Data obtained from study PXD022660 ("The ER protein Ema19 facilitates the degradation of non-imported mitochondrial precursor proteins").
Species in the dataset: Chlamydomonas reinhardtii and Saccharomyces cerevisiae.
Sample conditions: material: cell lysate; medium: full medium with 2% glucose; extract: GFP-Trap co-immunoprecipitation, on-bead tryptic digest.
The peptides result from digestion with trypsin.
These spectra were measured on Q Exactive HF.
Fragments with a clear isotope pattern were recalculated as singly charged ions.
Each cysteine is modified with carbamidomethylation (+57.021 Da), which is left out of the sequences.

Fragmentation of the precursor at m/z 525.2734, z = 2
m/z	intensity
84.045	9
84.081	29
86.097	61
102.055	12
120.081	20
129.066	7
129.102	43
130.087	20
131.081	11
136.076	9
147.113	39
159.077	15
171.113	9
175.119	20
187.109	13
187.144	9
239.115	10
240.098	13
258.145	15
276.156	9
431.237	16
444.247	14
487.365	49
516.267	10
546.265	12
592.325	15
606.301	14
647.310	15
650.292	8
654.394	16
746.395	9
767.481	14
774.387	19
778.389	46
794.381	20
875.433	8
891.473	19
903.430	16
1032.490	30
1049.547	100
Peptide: no peptide assigned
Precursor neutral mass: 1048.532 Da